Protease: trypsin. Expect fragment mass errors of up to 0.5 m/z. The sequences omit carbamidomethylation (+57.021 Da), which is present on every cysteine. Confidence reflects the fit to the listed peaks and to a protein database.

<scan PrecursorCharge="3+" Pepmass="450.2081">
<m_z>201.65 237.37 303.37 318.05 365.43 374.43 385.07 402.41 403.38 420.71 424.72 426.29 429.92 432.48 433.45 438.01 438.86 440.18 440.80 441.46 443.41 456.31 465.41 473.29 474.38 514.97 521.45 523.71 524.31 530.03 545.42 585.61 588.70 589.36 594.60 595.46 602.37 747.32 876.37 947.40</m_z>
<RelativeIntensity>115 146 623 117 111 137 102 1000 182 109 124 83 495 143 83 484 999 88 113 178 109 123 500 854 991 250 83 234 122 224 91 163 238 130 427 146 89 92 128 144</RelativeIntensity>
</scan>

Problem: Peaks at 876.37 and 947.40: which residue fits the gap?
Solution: The gap comes to 71.03. The residue that fits is alanine (A), residue mass 71.04.

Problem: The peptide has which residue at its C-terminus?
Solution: Arginine, i.e. R.

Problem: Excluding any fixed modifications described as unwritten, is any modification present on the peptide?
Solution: No, none.

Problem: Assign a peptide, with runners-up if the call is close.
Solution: DGSRTDDEAVQR [very strong]

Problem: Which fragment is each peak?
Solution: {"y3^2": 201.65, "y4^2": 237.37, "y2": 303.37, "b7^2": 374.43, "y3": 402.41, "y3 iso1": 403.38, "b8-H2O^2": 429.92, "b8^2": 438.86, "y4-NH3": 456.31, "b9-H2O^2": 465.41, "y4": 473.29, "b9^2": 474.38, "b10-H2O^2": 514.97, "b10^2": 523.71, "y9^2": 545.42, "y10^2": 588.70, "y5": 602.37, "b7": 747.32, "b8": 876.37, "b9": 947.40}

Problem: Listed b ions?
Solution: b7, b8, b9 and b10.